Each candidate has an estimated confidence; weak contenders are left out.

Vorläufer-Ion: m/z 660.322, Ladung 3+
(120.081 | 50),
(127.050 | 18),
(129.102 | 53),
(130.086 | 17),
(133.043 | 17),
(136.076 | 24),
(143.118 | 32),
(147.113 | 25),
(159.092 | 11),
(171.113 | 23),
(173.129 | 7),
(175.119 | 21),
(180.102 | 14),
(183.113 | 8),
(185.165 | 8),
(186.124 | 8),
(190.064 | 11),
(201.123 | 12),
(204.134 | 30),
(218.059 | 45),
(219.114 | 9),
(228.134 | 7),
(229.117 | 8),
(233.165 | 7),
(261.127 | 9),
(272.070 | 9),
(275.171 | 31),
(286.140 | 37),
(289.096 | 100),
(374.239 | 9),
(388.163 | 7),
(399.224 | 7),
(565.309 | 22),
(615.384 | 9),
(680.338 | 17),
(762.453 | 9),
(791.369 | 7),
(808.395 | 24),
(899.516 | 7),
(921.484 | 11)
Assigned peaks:
ion	m/z
immonium F	120.081
y1-H2O	129.102
y1-NH3	130.086
a1	133.043
AV-CO internal	143.118
y1	147.113
AV internal	171.113
y2-H2O	186.124
a2	190.064
y2	204.134
b2	218.059
FA internal	219.114
GAV internal	228.134
LM[Oxidation] internal	261.127
y3	275.171
b3	289.096
y4	374.239
b4	388.163
y7	615.384
y8	762.453
y9	899.516
Ranked matches:
1. C[Carbamidomethyl]GAVLM[Oxidation]VDM[Oxidation]AHFAGLVAGK [very high]
PTMs: carbamidomethylation on C1, oxidation on M6 and oxidation on M9
Formula: C85H139N23O25S3
Theoretical neutral mass: 1977.9475 Da
Matched intensity: 65%
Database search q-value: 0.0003
Protein match: Serine hydroxymethyltransferase (glyA, Q73JA7)
Protein positions: 255-273
Measured neutral mass: 1977.944 Da

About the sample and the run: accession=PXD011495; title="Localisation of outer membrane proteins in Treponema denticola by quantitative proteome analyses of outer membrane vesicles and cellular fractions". organism=Treponema denticola ATCC 35405. Sample details: strain: ATCC 35405. Digestion: trypsin. Instrument | Q Exactive.